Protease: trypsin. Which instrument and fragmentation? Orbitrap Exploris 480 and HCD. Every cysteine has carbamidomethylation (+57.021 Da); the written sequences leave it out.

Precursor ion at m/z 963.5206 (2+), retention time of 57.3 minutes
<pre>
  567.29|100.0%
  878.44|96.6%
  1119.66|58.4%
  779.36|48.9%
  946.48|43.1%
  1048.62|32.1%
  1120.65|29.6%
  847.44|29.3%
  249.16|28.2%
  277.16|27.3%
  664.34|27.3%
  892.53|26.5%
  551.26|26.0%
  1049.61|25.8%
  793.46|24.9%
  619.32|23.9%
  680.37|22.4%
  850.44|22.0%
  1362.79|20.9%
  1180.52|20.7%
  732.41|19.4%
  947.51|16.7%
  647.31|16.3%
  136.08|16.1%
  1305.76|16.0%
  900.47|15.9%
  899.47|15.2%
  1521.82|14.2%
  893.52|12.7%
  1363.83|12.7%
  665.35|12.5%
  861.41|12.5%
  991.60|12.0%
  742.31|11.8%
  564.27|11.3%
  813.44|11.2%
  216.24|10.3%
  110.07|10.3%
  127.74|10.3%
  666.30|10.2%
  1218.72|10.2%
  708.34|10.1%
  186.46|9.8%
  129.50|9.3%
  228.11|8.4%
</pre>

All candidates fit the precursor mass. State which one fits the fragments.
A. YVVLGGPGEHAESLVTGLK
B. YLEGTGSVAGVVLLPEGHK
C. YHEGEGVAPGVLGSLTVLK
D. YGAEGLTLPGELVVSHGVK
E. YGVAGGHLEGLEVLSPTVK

B fits best. Per candidate, the matched b and y ions number 0 for A, 14 for B, 1 for C, 0 for D and 0 for E.

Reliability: 99%
Explained peaks: 567.29 [y5]; 878.44 [b9]; 1119.66 [y11]; 1048.62 [y10]; 249.16 [a2]; 277.16 [b2]; 892.53 [y8]; 793.46 [y7]; 680.37 [y6]; 850.44 [a9]; 1362.79 [y14]; 732.41 [y15++]; 136.08 [imm. Y]; 1305.76 [y13]; 991.60 [y9]; 564.27 [b5]; 110.07 [imm. H]; 1218.72 [y12]